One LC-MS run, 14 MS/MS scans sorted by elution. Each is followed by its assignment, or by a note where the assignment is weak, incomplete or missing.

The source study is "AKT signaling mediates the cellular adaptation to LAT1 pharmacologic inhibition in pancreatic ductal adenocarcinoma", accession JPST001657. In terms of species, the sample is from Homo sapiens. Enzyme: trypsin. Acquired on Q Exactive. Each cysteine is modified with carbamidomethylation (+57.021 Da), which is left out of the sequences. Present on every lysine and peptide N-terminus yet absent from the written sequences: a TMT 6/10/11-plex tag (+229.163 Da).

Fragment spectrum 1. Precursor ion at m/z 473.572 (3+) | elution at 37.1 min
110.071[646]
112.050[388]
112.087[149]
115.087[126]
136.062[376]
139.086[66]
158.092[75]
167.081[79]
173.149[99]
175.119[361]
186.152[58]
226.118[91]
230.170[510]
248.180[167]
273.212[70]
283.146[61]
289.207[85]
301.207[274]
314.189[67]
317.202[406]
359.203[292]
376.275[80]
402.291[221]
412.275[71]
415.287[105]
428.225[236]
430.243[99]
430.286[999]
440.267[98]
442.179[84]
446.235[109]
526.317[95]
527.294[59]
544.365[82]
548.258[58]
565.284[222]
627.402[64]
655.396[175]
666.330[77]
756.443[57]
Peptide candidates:
1) SLPQTHS[+79.9663]PSR | 99%
PTMs: phosphorylation on S7
Organism: Homo sapiens
Fragment ions:
110.071[646] "H immonium"
112.050[388] "unassigned"
112.087[149] "R-17 immonium"
115.087[126] "unassigned"
136.062[376] "unassigned"
139.086[66] "unassigned"
158.092[75] "y1-17"
167.081[79] "unassigned"
173.149[99] "unassigned"
175.119[361] "y1"
186.152[58] "unassigned"
226.118[91] "internal-PQ"
230.170[510] "whole tag"
248.180[167] "unassigned"
273.212[70] "unassigned"
283.146[61] "y5-98^2+"
289.207[85] "a1"
301.207[274] "unassigned"
314.189[67] "unassigned"
317.202[406] "b1"
359.203[292] "y3"
376.275[80] "unassigned"
402.291[221] "a2"
412.275[71] "b2-18"
415.287[105] "unassigned"
428.225[236] "y4-98"
430.243[99] "unassigned"
430.286[999] "b2"
440.267[98] "unassigned"
442.179[84] "unassigned"
446.235[109] "unassigned"
526.317[95] "unassigned"
527.294[59] "unassigned"
544.365[82] "unassigned"
548.258[58] "unassigned"
565.284[222] "y5-98"
627.402[64] "a4"
655.396[175] "b4"
666.330[77] "y6-98"
756.443[57] "b5"

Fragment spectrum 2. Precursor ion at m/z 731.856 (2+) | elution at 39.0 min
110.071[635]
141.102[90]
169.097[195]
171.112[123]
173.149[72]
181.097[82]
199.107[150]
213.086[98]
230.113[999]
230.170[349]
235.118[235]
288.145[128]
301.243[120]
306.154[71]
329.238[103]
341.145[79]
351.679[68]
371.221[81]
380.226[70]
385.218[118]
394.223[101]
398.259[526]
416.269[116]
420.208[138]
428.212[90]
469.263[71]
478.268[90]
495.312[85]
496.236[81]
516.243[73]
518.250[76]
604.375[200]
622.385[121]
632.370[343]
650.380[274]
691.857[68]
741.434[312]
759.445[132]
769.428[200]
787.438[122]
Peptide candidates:
1) VS[+79.9663]PHHPAPTPN | 99%
PTMs: phosphorylation on S2
Organism: Homo sapiens
Fragment ions:
110.071[635] "H immonium"
141.102[90] "internal-PA-28"
169.097[195] "internal-PA"
171.112[123] "internal-PT-28"
173.149[72] "unassigned"
181.097[82] "internal-PT-18"
199.107[150] "internal-PT"
213.086[98] "y2-17"
230.113[999] "y2"
230.170[349] "whole tag"
235.118[235] "internal-PH"
288.145[128] "unassigned"
301.243[120] "a1"
306.154[71] "internal-HPA"
329.238[103] "b1"
341.145[79] "unassigned"
351.679[68] "unassigned"
371.221[81] "unassigned"
380.226[70] "unassigned"
385.218[118] "b5-98^2+"
394.223[101] "unassigned"
398.259[526] "b2-98"
416.269[116] "unassigned"
420.208[138] "unassigned"
428.212[90] "y4"
469.263[71] "b7-98^2+"
478.268[90] "unassigned"
495.312[85] "b3-98"
496.236[81] "b2"
516.243[73] "unassigned"
518.250[76] "b7^2+"
604.375[200] "unassigned"
622.385[121] "unassigned"
632.370[343] "b4-98"
650.380[274] "unassigned"
691.857[68] "unassigned"
741.434[312] "unassigned"
759.445[132] "unassigned"
769.428[200] "b5-98"
787.438[122] "unassigned"

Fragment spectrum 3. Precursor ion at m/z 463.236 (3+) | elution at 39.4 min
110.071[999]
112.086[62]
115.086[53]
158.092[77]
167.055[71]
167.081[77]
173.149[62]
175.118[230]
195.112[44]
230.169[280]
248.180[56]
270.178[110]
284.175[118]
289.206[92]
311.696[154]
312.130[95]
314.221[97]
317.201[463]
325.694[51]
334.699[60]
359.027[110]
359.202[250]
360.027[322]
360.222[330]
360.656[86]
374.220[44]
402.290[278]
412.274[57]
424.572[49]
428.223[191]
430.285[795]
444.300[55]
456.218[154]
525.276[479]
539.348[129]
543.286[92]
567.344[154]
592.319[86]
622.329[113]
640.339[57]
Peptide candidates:
1) SLHT[+79.9663]PPSPSR | 75%
2) SLHTPPS[+79.9663]PSR | 20%
Positional isomers that this scan does not fully resolve.
Organism: Homo sapiens
Fragment ions for the leading candidate:
110.071[999] "H immonium"
112.086[62] "R-17 immonium"
115.086[53] "unassigned"
158.092[77] "y1-17"
167.055[71] "unassigned"
167.081[77] "unassigned"
173.149[62] "unassigned"
175.118[230] "y1"
195.112[44] "internal-PP"
230.169[280] "whole tag"
248.180[56] "unassigned"
270.178[110] "unassigned"
284.175[118] "b3^2+"
289.206[92] "a1"
311.696[154] "unassigned"
312.130[95] "unassigned"
314.221[97] "unassigned"
317.201[463] "b1"
325.694[51] "b4-98^2+"
334.699[60] "unassigned"
359.027[110] "unassigned"
359.202[250] "y3"
360.027[322] "unassigned"
360.222[330] "unassigned"
360.656[86] "unassigned"
374.220[44] "b5-98^2+"
402.290[278] "a2"
412.274[57] "b2-18"
424.572[49] "unassigned"
428.223[191] "y4-18"
430.285[795] "b2"
444.300[55] "unassigned"
456.218[154] "unassigned"
525.276[479] "y5-18"
539.348[129] "a3"
543.286[92] "y5"
567.344[154] "b3"
592.319[86] "unassigned"
622.329[113] "y6-18"
640.339[57] "y6"

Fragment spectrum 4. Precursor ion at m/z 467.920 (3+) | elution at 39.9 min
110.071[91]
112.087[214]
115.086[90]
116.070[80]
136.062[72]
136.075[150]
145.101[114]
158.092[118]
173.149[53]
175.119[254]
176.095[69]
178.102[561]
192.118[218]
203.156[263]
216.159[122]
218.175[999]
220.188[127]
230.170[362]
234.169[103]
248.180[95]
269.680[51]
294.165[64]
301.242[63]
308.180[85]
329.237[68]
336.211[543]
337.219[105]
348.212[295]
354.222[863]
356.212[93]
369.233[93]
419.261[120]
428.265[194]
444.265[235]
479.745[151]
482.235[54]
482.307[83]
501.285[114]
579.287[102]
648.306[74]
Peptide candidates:
1) VDGPRS[-18.0106]PSYGR | 90%
PTMs: dehydration on S6
Organism: Homo sapiens
Fragment ions:
110.071[91] "unassigned"
112.087[214] "R-17 immonium"
115.086[90] "unassigned"
116.070[80] "unassigned"
136.062[72] "unassigned"
136.075[150] "Y immonium"
145.101[114] "unassigned"
158.092[118] "y1-17"
173.149[53] "unassigned"
175.119[254] "y1"
176.095[69] "unassigned"
178.102[561] "unassigned"
192.118[218] "unassigned"
203.156[263] "unassigned"
216.159[122] "unassigned"
218.175[999] "unassigned"
220.188[127] "unassigned"
230.170[362] "whole tag"
234.169[103] "unassigned"
248.180[95] "unassigned"
269.680[51] "unassigned"
294.165[64] "unassigned"
301.242[63] "a1"
308.180[85] "unassigned"
329.237[68] "b1"
336.211[543] "unassigned"
337.219[105] "unassigned"
348.212[295] "unassigned"
354.222[863] "unassigned"
356.212[93] "unassigned"
369.233[93] "unassigned"
419.261[120] "unassigned"
428.265[194] "unassigned"
444.265[235] "b2"
479.745[151] "y9^2+"
482.235[54] "y4"
482.307[83] "unassigned"
501.285[114] "b3"
579.287[102] "y5"
648.306[74] "y6"

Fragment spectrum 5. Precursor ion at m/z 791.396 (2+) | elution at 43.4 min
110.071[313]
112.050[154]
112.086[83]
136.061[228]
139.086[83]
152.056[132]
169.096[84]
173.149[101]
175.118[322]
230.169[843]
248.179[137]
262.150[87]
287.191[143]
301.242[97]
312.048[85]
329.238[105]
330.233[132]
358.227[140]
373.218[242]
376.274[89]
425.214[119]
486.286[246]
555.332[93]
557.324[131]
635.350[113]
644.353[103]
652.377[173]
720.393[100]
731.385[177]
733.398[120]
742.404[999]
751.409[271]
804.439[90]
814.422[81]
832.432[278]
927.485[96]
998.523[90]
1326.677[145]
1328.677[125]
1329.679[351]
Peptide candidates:
1) GAQASSTPLS[+79.9663]PTR | 98%
PTMs: phosphorylation on S10
Organism: Homo sapiens
Fragment ions:
110.071[313] "unassigned"
112.050[154] "unassigned"
112.086[83] "R-17 immonium"
136.061[228] "unassigned"
139.086[83] "unassigned"
152.056[132] "unassigned"
169.096[84] "unassigned"
173.149[101] "unassigned"
175.118[322] "y1"
230.169[843] "whole tag"
248.179[137] "unassigned"
262.150[87] "unassigned"
287.191[143] "b1"
301.242[97] "unassigned"
312.048[85] "unassigned"
329.238[105] "unassigned"
330.233[132] "a2"
358.227[140] "b2"
373.218[242] "y3"
376.274[89] "unassigned"
425.214[119] "unassigned"
486.286[246] "b3"
555.332[93] "unassigned"
557.324[131] "b4"
635.350[113] "unassigned"
644.353[103] "b5"
652.377[173] "y6-98"
720.393[100] "unassigned"
731.385[177] "b6"
733.398[120] "unassigned"
742.404[999] "precursor-98^2+"
751.409[271] "unassigned"
804.439[90] "a7"
814.422[81] "b7-18"
832.432[278] "b7"
927.485[96] "y9-98"
998.523[90] "y10-98"
1326.677[145] "unassigned"
1328.677[125] "unassigned"
1329.679[351] "unassigned"

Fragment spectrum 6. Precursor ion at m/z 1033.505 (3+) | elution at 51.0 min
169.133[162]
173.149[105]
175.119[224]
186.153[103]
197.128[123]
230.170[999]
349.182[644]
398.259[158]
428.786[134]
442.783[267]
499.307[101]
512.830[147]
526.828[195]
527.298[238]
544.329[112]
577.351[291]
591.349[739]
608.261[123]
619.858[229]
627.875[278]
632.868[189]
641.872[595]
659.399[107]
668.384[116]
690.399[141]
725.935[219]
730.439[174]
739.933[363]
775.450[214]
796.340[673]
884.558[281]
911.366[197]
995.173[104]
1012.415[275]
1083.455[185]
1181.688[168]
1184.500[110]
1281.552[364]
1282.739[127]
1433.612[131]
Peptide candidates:
1) PAEKPAETPVATS[+79.9663]PTATDSTSGDSSR | 90%
2) PAEKPAETPVAT[+79.9663]SPTATDSTSGDSSR | 10%
Positional isomers that this scan does not fully resolve.
PTMs: phosphorylation on S13
Organism: Homo sapiens
Fragment ions for the leading candidate:
169.133[162] "internal-PV-28"
173.149[105] "unassigned"
175.119[224] "y1"
186.153[103] "unassigned"
197.128[123] "internal-PV"
230.170[999] "whole tag"
349.182[644] "y3"
398.259[158] "b2"
428.786[134] "unassigned"
442.783[267] "b4^2+"
499.307[101] "a3"
512.830[147] "unassigned"
526.828[195] "b6^2+"
527.298[238] "b3"
544.329[112] "unassigned"
577.351[291] "unassigned"
591.349[739] "b7^2+"
608.261[123] "y6"
619.858[229] "unassigned"
627.875[278] "unassigned"
632.868[189] "b8-18^2+"
641.872[595] "b8^2+"
659.399[107] "unassigned"
668.384[116] "unassigned"
690.399[141] "b9^2+"
725.935[219] "unassigned"
730.439[174] "unassigned"
739.933[363] "b10^2+"
775.450[214] "b11^2+"
796.340[673] "y8"
884.558[281] "b4"
911.366[197] "y9"
995.173[104] "unassigned"
1012.415[275] "y10"
1083.455[185] "y11"
1181.688[168] "b7"
1184.500[110] "y12"
1281.552[364] "y13"
1282.739[127] "b8"
1433.612[131] "unassigned"

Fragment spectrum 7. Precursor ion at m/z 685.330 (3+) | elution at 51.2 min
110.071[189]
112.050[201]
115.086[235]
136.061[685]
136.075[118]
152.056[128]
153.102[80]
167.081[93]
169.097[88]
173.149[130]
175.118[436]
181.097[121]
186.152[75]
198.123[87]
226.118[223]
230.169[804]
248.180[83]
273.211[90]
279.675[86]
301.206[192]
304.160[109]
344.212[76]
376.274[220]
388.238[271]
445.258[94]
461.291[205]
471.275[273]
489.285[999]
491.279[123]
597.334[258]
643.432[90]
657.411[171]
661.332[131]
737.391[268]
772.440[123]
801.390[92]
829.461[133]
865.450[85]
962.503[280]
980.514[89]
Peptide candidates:
1) ASTPVSGTPQAS[+79.9663]PM[+15.9949]IER | 95%
2) ASTPVSGT[+79.9663]PQASPM[+15.9949]IER | 5%
Positional isomers that this scan does not fully resolve.
PTMs: phosphorylation on S12 and oxidation on M14
Organism: Homo sapiens
Fragment ions for the leading candidate:
110.071[189] "unassigned"
112.050[201] "unassigned"
115.086[235] "unassigned"
136.061[685] "unassigned"
136.075[118] "unassigned"
152.056[128] "unassigned"
153.102[80] "unassigned"
167.081[93] "unassigned"
169.097[88] "unassigned"
173.149[130] "unassigned"
175.118[436] "y1"
181.097[121] "unassigned"
186.152[75] "unassigned"
198.123[87] "unassigned"
226.118[223] "unassigned"
230.169[804] "whole tag"
248.180[83] "unassigned"
273.211[90] "a1"
279.675[86] "unassigned"
301.206[192] "b1"
304.160[109] "y2"
344.212[76] "unassigned"
376.274[220] "unassigned"
388.238[271] "b2"
445.258[94] "unassigned"
461.291[205] "a3"
471.275[273] "b3-18"
489.285[999] "b3"
491.279[123] "unassigned"
597.334[258] "y5-64"
643.432[90] "unassigned"
657.411[171] "unassigned"
661.332[131] "y5"
737.391[268] "unassigned"
772.440[123] "b6"
801.390[92] "y7-98"
829.461[133] "b7"
865.450[85] "unassigned"
962.503[280] "unassigned"
980.514[89] "unassigned"

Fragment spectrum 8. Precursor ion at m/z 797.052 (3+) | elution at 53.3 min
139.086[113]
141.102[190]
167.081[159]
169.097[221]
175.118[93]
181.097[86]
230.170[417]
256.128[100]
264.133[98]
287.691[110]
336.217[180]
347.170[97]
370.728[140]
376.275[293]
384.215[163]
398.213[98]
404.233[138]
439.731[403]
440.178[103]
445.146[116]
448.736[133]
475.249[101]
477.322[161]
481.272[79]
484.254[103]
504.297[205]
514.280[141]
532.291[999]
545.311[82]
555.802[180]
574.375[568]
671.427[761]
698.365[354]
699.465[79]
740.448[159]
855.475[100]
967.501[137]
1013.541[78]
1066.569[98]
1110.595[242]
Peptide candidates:
1) SFTRARDY[+79.9663]DAM[+15.9949]GSQTK via the M+1 peak | 35%
2) SFTRARDYDAM[+15.9949]GS[+79.9663]QTK via the M+1 peak | 15%
Positional isomers that this scan does not fully resolve.
Fragment ions for the leading candidate:
139.086[113] "unassigned"
141.102[190] "unassigned"
167.081[159] "unassigned"
169.097[221] "unassigned"
175.118[93] "unassigned"
181.097[86] "unassigned"
230.170[417] "whole tag"
256.128[100] "unassigned"
264.133[98] "unassigned"
287.691[110] "unassigned"
336.217[180] "unassigned"
347.170[97] "unassigned"
370.728[140] "unassigned"
376.275[293] "y1"
384.215[163] "unassigned"
398.213[98] "unassigned"
404.233[138] "unassigned"
439.731[403] "y6-18^2+"
440.178[103] "unassigned"
445.146[116] "unassigned"
448.736[133] "y6^2+"
475.249[101] "y7-18^2+"
477.322[161] "y2"
481.272[79] "unassigned"
484.254[103] "y7^2+"
504.297[205] "unassigned"
514.280[141] "unassigned"
532.291[999] "b7^2+"
545.311[82] "unassigned"
555.802[180] "unassigned"
574.375[568] "unassigned"
671.427[761] "unassigned"
698.365[354] "unassigned"
699.465[79] "unassigned"
740.448[159] "unassigned"
855.475[100] "unassigned"
967.501[137] "y7"
1013.541[78] "unassigned"
1066.569[98] "unassigned"
1110.595[242] "unassigned"

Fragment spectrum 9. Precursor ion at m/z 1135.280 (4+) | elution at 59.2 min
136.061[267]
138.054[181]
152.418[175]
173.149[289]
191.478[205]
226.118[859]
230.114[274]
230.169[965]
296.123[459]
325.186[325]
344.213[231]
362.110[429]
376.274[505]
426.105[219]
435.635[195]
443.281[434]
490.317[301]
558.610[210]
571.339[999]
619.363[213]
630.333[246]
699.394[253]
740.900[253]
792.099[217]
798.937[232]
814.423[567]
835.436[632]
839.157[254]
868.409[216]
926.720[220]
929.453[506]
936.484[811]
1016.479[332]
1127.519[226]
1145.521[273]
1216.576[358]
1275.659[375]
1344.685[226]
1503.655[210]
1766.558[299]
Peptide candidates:
1) NVQQDN[+0.9840]S[+79.9663]EAGTQPQVQTDAQQTSQSPPSPELTSEENK via the M+1 peak | 50%
2) NVQQDNSEAGTQPQVQTDAQQTSQSPPS[+79.9663]PELTSEENK via the M+2 peak | 30%
3) NVQQDNSEAGTQPQVQTDAQQTSQS[+79.9663]PPSPELTSEENK via the M+2 peak | 5%
Organism: Homo sapiens
Fragment ions for the leading candidate:
136.061[267] "unassigned"
138.054[181] "unassigned"
152.418[175] "unassigned"
173.149[289] "unassigned"
191.478[205] "unassigned"
226.118[859] "internal-QP"
230.114[274] "internal-TQ"
230.169[965] "whole tag"
296.123[459] "unassigned"
325.186[325] "internal-PQV"
344.213[231] "b1"
362.110[429] "unassigned"
376.274[505] "y1"
426.105[219] "unassigned"
435.635[195] "unassigned"
443.281[434] "b2"
490.317[301] "y2"
558.610[210] "unassigned"
571.339[999] "b3"
619.363[213] "y3"
630.333[246] "unassigned"
699.394[253] "b4"
740.900[253] "unassigned"
792.099[217] "unassigned"
798.937[232] "unassigned"
814.423[567] "b5"
835.436[632] "y5"
839.157[254] "unassigned"
868.409[216] "unassigned"
926.720[220] "unassigned"
929.453[506] "b6"
936.484[811] "y6"
1016.479[332] "unassigned"
1127.519[226] "b8-98"
1145.521[273] "unassigned"
1216.576[358] "unassigned"
1275.659[375] "y9"
1344.685[226] "y10-18"
1503.655[210] "unassigned"
1766.558[299] "unassigned"

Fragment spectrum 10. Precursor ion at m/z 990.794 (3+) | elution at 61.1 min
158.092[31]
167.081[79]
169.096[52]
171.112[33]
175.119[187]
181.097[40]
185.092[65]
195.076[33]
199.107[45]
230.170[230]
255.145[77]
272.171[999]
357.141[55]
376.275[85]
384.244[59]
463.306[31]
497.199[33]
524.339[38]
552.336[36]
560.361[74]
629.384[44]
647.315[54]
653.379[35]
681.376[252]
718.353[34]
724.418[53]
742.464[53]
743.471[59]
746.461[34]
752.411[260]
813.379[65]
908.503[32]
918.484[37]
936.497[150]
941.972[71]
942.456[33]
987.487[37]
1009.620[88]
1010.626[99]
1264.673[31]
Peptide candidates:
1) PGPAEAPSPTASPSGDAS[+79.9663]PPATAPYDPR | 40%
2) PGPAEAPSPTAS[+79.9663]PSGDASPPATAPYDPR | 30%
3) PGPAEAPSPTASPS[+79.9663]GDASPPATAPYDPR | 5%
4) PGPAEAPSPT[+79.9663]ASPSGDASPPATAPYDPR | 5%
Positional isomers that this scan does not fully resolve.
Organism: Homo sapiens
Fragment ions for the leading candidate:
158.092[31] "y1-17"
167.081[79] "internal-PS-18"
169.096[52] "internal-PA"
171.112[33] "internal-PT-28"
175.119[187] "y1"
181.097[40] "internal-PT-18"
185.092[65] "internal-PS"
195.076[33] "unassigned"
199.107[45] "internal-PT"
230.170[230] "whole tag"
255.145[77] "y2-17"
272.171[999] "y2"
357.141[55] "internal-PSGD"
376.275[85] "unassigned"
384.244[59] "b2"
463.306[31] "unassigned"
497.199[33] "unassigned"
524.339[38] "a4"
552.336[36] "b4"
560.361[74] "unassigned"
629.384[44] "unassigned"
647.315[54] "y5"
653.379[35] "a5"
681.376[252] "b5"
718.353[34] "y6"
724.418[53] "a6"
742.464[53] "unassigned"
743.471[59] "unassigned"
746.461[34] "unassigned"
752.411[260] "b6"
813.379[65] "unassigned"
908.503[32] "a8"
918.484[37] "b8-18"
936.497[150] "b8"
941.972[71] "unassigned"
942.456[33] "unassigned"
987.487[37] "y9"
1009.620[88] "unassigned"
1010.626[99] "unassigned"
1264.673[31] "unassigned"

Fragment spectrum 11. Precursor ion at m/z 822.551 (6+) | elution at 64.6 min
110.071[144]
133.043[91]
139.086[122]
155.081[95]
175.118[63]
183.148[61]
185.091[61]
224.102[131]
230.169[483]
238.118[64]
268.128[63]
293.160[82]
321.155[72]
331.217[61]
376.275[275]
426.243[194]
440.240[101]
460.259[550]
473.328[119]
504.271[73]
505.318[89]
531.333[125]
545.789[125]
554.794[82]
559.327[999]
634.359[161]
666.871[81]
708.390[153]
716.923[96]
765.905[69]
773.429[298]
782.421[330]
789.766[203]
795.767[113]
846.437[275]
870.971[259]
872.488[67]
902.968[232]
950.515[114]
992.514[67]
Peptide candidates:
1) TEVPGS[+79.9663]PAGTEGNCQEATGPSTVDTQNEPLDM[+15.9949]KEPDEEK via the M+2 peak | 65%
2) TEVPGS[+79.9663]PAGTEGN[+0.9840]CQEATGPSTVDTQNEPLDM[+15.9949]KEPDEEK via the M+1 peak | 10%
3) TEVPGS[+79.9663]PAGTEGNCQEATGPSTVDTQN[+0.9840]EPLDM[+15.9949]KEPDEEK via the M+1 peak | 10%
The extra dalton could be deamidation or an isotope peak.
Organism: Homo sapiens
Fragment ions for the leading candidate:
110.071[144] "unassigned"
133.043[91] "C(cam) immonium"
139.086[122] "unassigned"
155.081[95] "internal-PG"
175.118[63] "unassigned"
183.148[61] "unassigned"
185.091[61] "internal-PS"
224.102[131] "unassigned"
230.169[483] "whole tag"
238.118[64] "unassigned"
268.128[63] "unassigned"
293.160[82] "unassigned"
321.155[72] "unassigned"
331.217[61] "b1"
376.275[275] "y1"
426.243[194] "unassigned"
440.240[101] "unassigned"
460.259[550] "b2"
473.328[119] "unassigned"
504.271[73] "unassigned"
505.318[89] "y2"
531.333[125] "a3"
545.789[125] "unassigned"
554.794[82] "unassigned"
559.327[999] "b3"
634.359[161] "y3"
666.871[81] "y7^2+"
708.390[153] "unassigned"
716.923[96] "unassigned"
765.905[69] "unassigned"
773.429[298] "unassigned"
782.421[330] "b6-98"
789.766[203] "unassigned"
795.767[113] "unassigned"
846.437[275] "y5"
870.971[259] "y11-64^2+"
872.488[67] "unassigned"
902.968[232] "y11^2+"
950.515[114] "b8-98"
992.514[67] "unassigned"

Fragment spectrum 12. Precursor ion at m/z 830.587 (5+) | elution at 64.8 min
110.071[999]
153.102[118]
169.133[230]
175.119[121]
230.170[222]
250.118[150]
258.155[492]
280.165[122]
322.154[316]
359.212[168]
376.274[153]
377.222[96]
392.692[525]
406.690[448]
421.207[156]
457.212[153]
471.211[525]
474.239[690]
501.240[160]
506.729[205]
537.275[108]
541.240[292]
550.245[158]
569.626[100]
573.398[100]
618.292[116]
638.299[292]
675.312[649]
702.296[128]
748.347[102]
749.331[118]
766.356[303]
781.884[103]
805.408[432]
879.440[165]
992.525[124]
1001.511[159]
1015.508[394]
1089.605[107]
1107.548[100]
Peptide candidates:
1) EN[+0.9840]GSGHEASLQLRPPPEPS[+79.9663]TPVSGQDDLIQHQDM[+15.9949]R | 50%
Fragment ions:
110.071[999] "H immonium"
153.102[118] "unassigned"
169.133[230] "unassigned"
175.119[121] "y1"
230.170[222] "whole tag"
250.118[150] "unassigned"
258.155[492] "y2-64"
280.165[122] "unassigned"
322.154[316] "y2"
359.212[168] "b1"
376.274[153] "unassigned"
377.222[96] "unassigned"
392.692[525] "unassigned"
406.690[448] "b6^2+"
421.207[156] "internal-PPPE"
457.212[153] "b2-17"
471.211[525] "b7^2+"
474.239[690] "b2"
501.240[160] "y4-64"
506.729[205] "b8^2+"
537.275[108] "b13^3+"
541.240[292] "b9-18^2+"
550.245[158] "b9^2+"
569.626[100] "b14^3+"
573.398[100] "unassigned"
618.292[116] "b4"
638.299[292] "y5-64"
675.312[649] "b5"
702.296[128] "y5"
748.347[102] "unassigned"
749.331[118] "unassigned"
766.356[303] "y6-64"
781.884[103] "unassigned"
805.408[432] "b13^2+"
879.440[165] "y7-64"
992.525[124] "y8-64"
1001.511[159] "unassigned"
1015.508[394] "b17^2+"
1089.605[107] "unassigned"
1107.548[100] "y9-64"

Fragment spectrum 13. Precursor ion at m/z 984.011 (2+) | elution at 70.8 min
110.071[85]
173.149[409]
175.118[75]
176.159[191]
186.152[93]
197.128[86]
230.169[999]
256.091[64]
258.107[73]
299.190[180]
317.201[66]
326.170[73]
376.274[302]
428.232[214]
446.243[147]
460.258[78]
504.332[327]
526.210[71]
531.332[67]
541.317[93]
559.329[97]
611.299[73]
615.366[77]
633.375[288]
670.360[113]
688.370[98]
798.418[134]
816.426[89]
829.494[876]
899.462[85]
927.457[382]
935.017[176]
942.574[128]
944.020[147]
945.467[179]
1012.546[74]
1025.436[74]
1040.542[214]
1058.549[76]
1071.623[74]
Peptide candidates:
1) S[+79.9663]EIEQEIPVEQK | 99%
PTMs: phosphorylation on S1
Organism: Homo sapiens
Fragment ions:
110.071[85] "unassigned"
173.149[409] "unassigned"
175.118[75] "unassigned"
176.159[191] "unassigned"
186.152[93] "unassigned"
197.128[86] "internal-PV"
230.169[999] "whole tag"
256.091[64] "unassigned"
258.107[73] "internal-EQ"
299.190[180] "unassigned"
317.201[66] "unassigned"
326.170[73] "internal-PVE"
376.274[302] "y1"
428.232[214] "b2-98"
446.243[147] "unassigned"
460.258[78] "unassigned"
504.332[327] "y2"
526.210[71] "b2"
531.332[67] "unassigned"
541.317[93] "b3-98"
559.329[97] "unassigned"
611.299[73] "a3"
615.366[77] "y3-18"
633.375[288] "y3"
670.360[113] "b4-98"
688.370[98] "unassigned"
798.418[134] "b5-98"
816.426[89] "unassigned"
829.494[876] "y5"
899.462[85] "unassigned"
927.457[382] "b6-98"
935.017[176] "precursor-98^2+"
942.574[128] "y6"
944.020[147] "unassigned"
945.467[179] "unassigned"
1012.546[74] "unassigned"
1025.436[74] "b6"
1040.542[214] "b7-98"
1058.549[76] "unassigned"
1071.623[74] "y7"

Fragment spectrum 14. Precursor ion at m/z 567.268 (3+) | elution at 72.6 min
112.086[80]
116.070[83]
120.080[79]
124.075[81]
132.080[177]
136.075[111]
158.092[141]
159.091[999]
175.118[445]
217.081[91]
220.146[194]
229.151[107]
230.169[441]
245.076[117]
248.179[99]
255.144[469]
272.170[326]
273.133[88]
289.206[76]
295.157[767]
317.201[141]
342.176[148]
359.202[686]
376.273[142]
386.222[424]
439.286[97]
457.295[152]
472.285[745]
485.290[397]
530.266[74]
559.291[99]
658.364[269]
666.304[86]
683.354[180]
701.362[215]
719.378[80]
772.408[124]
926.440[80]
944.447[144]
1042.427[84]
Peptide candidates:
1) SS[+79.9663]VTDENWLSPR | 95%
PTMs: phosphorylation on S2
Organism: Homo sapiens
Fragment ions:
112.086[80] "R-17 immonium"
116.070[83] "unassigned"
120.080[79] "unassigned"
124.075[81] "unassigned"
132.080[177] "unassigned"
136.075[111] "unassigned"
158.092[141] "y1-17"
159.091[999] "W immonium"
175.118[445] "y1"
217.081[91] "internal-TD"
220.146[194] "unassigned"
229.151[107] "unassigned"
230.169[441] "whole tag"
245.076[117] "internal-DE"
248.179[99] "unassigned"
255.144[469] "y2-17"
272.170[326] "y2"
273.133[88] "unassigned"
289.206[76] "a1"
295.157[767] "unassigned"
317.201[141] "b1"
342.176[148] "y3-17"
359.202[686] "y3"
376.273[142] "unassigned"
386.222[424] "b2-98"
439.286[97] "unassigned"
457.295[152] "unassigned"
472.285[745] "y4"
485.290[397] "b3-98"
530.266[74] "unassigned"
559.291[99] "unassigned"
658.364[269] "y5"
666.304[86] "b4-18"
683.354[180] "unassigned"
701.362[215] "b5-98"
719.378[80] "unassigned"
772.408[124] "y6"
926.440[80] "unassigned"
944.447[144] "b7-98"
1042.427[84] "b7"